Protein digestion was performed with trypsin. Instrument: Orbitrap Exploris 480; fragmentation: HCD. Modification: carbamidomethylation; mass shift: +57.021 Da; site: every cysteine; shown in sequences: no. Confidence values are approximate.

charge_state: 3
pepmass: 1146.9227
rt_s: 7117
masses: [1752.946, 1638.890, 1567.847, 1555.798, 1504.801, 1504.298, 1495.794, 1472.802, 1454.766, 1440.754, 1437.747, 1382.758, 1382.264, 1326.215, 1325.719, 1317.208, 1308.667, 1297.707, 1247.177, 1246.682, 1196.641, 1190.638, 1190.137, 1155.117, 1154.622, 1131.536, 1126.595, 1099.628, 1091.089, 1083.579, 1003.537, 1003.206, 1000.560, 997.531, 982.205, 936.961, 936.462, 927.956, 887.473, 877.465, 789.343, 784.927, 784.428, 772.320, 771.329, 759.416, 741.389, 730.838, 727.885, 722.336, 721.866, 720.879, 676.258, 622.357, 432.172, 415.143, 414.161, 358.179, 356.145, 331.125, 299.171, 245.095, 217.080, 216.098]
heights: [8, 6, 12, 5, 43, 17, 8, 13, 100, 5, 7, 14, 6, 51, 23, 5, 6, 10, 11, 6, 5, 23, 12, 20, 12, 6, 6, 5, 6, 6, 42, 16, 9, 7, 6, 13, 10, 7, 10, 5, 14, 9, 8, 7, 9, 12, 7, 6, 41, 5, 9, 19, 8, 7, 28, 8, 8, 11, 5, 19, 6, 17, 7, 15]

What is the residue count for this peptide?
A total of 32 residues.

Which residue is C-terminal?
K (lysine).

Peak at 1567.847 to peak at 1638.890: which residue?
Difference 71.043, in line with alanine (A) (residue mass 71.037).

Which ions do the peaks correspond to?
b2 (216.098), internal-DT (217.080), internal-PM(ox) (245.095), internal-LNA (299.171), b3 (331.125), internal-PEE (356.145), internal-PM(ox)I (358.179), b4-H2O (414.161), b4-NH3 (415.143), b4 (432.172), y5 (622.357), b6 (676.258), y12++ (727.885), y6 (759.416), b7-H2O (771.329), b7-NH3 (772.320), y13++ (784.428), y13++ iso1 (784.927), b7 (789.343), y7 (887.473), y8 (1000.560), y9 (1099.628), b11 (1131.536), y21++ (1154.622), y21++ iso1 (1155.117), y22++ (1190.137), y22++ iso1 (1190.638), y23++ (1246.682), y23++ iso1 (1247.177), y25-NH3++ (1317.208), y25++ (1325.719), y25++ iso1 (1326.215), y26++ (1382.264), y26++ iso1 (1382.758), y12-NH3 (1437.747), y12 (1454.766), y28-NH3++ (1495.794), y28++ (1504.298), y28++ iso1 (1504.801), y13 (1567.847), y14 (1638.890), y15 (1752.946)

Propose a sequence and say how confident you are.
TNDTPM(ox)IGTLAGANSLLNALPEEVIQHTFNLK
Reliability: 99%

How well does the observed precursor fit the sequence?
The calculated m/z is 1146.9240, so the error is -1.1 ppm.

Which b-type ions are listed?
b2, b3, b4, b6, b7 and b11.